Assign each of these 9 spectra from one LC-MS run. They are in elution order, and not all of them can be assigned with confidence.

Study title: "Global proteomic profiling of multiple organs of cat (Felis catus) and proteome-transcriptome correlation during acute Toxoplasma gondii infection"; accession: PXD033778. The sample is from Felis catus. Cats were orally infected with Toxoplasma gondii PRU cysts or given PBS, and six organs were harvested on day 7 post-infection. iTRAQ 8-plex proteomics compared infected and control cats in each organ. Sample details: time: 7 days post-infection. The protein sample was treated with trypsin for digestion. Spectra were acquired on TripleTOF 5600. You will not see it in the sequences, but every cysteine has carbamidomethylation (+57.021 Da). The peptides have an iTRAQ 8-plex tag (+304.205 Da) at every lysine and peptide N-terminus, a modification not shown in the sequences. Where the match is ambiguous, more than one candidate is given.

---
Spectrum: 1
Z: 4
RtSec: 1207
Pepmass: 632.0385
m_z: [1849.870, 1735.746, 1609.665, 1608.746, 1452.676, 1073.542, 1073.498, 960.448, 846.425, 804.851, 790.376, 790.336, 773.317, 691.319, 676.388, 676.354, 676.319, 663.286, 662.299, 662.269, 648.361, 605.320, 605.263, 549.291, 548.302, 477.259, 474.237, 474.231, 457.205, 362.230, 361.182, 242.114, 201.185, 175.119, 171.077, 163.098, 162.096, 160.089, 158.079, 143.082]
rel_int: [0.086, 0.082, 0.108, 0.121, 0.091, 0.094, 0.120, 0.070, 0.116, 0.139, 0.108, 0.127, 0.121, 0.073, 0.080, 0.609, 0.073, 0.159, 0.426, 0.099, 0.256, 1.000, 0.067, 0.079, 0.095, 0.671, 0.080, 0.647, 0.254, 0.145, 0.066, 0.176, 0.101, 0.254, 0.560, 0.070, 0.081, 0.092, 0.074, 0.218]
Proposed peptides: none found

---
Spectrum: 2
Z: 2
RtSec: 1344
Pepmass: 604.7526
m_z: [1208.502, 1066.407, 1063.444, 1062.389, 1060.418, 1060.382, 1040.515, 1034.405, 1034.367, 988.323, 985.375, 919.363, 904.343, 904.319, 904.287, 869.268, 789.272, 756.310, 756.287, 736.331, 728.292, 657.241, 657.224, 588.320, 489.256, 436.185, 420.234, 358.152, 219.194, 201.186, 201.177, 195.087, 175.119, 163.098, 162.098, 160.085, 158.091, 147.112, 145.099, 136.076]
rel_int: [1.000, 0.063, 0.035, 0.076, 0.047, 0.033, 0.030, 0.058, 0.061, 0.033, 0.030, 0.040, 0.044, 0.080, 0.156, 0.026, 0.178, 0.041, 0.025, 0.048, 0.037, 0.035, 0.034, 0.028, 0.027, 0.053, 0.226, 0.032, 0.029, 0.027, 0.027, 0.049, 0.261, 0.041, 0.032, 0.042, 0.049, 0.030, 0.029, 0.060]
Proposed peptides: unidentified

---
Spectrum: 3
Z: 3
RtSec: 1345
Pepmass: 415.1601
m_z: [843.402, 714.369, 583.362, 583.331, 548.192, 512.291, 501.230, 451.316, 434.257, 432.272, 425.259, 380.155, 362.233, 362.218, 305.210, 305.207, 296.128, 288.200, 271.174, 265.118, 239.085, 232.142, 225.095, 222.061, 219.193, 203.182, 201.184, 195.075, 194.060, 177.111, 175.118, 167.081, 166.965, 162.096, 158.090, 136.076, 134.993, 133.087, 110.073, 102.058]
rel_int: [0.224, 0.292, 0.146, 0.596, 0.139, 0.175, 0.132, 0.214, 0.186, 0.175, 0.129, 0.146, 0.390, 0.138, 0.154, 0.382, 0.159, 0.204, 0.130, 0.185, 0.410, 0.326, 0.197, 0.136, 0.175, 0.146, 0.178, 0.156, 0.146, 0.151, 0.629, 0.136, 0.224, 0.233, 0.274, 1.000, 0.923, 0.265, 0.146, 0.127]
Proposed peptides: none found

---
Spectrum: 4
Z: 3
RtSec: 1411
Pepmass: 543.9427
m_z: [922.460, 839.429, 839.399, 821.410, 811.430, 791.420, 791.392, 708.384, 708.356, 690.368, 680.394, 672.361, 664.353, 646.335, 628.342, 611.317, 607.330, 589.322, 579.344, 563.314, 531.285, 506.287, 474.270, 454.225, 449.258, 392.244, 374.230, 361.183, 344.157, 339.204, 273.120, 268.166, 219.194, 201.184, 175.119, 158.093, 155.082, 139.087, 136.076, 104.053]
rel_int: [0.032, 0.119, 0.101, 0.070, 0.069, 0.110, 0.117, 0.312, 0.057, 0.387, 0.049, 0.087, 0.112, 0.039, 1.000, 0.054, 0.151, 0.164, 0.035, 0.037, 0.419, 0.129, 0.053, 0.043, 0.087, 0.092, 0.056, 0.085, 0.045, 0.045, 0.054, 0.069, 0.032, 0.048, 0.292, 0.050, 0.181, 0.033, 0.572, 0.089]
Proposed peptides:
- GSGTSDLDFRDR, 0.50
- GSGTSARGHHSDR selected as M+1, 0.05
More than one peptide fits the precursor and some of the fragments.
Fragment assignments under the best match: y1-NH3 at 158.093, y1 at 175.119, y2-NH3 at 273.120, b2 at 449.258, b3 at 506.287, b4-H2O at 589.322, b4 at 607.330, y5 at 708.356, b6-H2O at 791.392, y6 at 821.410, b7 at 922.460

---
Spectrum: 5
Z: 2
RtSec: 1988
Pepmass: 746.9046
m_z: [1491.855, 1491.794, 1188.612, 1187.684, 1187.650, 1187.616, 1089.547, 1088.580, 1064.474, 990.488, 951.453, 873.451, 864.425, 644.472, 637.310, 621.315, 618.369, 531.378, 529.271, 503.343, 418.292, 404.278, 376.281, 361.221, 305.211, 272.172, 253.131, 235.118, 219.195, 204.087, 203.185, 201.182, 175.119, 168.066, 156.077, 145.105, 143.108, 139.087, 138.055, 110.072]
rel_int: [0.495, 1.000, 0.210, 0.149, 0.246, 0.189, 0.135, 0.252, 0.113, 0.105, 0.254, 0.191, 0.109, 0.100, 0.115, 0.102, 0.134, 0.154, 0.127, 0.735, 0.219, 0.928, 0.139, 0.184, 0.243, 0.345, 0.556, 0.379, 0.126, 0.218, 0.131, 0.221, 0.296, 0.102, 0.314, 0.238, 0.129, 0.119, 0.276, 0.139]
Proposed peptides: no peptide assigned

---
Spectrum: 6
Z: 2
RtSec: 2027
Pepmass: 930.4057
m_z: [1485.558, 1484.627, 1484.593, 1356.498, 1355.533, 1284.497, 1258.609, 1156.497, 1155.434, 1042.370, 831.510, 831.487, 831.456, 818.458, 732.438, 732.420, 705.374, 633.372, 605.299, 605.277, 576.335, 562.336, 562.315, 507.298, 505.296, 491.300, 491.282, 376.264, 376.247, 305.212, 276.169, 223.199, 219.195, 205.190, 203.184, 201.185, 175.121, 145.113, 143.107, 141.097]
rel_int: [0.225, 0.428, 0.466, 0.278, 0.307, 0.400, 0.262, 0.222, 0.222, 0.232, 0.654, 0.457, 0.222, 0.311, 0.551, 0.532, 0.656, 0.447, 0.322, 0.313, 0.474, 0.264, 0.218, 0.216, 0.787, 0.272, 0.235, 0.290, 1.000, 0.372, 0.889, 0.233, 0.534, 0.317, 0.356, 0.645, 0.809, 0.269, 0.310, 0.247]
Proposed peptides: unknown

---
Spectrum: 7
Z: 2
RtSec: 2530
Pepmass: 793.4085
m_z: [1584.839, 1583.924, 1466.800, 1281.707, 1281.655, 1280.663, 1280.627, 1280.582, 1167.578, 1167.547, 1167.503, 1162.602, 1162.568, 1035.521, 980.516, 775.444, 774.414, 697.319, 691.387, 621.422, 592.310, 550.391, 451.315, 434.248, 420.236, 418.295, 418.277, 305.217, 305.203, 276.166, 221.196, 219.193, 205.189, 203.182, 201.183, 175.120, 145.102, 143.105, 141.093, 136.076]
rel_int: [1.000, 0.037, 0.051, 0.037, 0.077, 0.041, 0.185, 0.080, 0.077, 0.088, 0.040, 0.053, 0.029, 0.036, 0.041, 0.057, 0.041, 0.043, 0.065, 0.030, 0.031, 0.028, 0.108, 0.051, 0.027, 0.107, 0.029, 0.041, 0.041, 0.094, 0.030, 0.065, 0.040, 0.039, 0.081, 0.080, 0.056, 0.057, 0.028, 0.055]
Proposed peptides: unassigned

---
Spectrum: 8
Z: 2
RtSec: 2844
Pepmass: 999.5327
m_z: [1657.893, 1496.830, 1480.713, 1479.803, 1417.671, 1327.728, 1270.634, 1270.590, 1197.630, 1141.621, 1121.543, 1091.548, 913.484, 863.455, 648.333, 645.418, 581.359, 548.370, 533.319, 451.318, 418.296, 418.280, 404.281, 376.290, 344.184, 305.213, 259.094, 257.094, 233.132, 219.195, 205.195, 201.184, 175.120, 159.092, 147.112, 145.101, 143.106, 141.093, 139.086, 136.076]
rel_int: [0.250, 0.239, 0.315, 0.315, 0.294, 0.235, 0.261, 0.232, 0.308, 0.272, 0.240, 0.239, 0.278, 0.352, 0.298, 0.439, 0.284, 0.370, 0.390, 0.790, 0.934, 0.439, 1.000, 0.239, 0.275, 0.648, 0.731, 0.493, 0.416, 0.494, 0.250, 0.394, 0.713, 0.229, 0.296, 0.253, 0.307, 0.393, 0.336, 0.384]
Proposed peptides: none found

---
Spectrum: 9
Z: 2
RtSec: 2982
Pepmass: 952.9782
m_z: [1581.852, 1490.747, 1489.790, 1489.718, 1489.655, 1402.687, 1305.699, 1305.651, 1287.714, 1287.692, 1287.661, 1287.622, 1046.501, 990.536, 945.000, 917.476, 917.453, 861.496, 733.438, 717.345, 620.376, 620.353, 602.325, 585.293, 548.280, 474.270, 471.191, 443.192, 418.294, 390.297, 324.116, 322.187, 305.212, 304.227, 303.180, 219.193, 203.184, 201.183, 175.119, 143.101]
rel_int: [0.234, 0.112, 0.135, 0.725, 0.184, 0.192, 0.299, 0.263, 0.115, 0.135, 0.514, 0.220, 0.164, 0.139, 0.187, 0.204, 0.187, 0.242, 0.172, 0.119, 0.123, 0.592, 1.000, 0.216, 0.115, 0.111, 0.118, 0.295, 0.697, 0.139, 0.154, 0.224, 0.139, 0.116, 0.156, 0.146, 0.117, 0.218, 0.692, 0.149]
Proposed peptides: unidentified